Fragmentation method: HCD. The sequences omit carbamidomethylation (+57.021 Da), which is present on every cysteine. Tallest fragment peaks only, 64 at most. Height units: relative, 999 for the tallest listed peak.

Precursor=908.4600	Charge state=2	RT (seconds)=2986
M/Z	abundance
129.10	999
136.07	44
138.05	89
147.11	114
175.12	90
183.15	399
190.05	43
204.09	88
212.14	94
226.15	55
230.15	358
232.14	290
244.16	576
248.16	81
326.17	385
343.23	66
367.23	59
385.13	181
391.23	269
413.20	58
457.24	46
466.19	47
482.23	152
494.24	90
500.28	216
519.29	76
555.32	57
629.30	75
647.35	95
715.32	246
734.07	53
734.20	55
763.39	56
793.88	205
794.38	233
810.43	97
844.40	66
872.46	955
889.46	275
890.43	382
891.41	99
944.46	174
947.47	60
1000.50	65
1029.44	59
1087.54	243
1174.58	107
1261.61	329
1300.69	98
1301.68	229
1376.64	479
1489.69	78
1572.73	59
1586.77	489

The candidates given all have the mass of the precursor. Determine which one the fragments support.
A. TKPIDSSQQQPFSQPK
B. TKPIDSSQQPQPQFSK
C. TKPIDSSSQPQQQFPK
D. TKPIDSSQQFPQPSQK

TKPIDSSSQPQQQFPK, listed as C. Compare the matched b and y ions: 10 for A, 9 for B, 16 for C and 9 for D.

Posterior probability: 0.99
Identified fragments: {"y1-H2O": 129.10, "y7": 872.46, "y2": 244.16, "y14": 1586.77, "y12": 1376.64, "internal PID": 326.17, "b2": 230.15, "y11": 1261.61, "y3": 391.23, "y9": 1087.54, "y14++ isotope": 794.38, "y14++": 793.88, "b9": 944.46, "internal QPQQ": 482.23, "y1": 147.11, "y10": 1174.58, "y5": 647.35, "b2-H2O": 212.14, "y4": 519.29, "internal PQQQF": 629.30, "y8": 1000.50, "b14": 1572.73, "b5": 555.32, "y2-H2O": 226.15}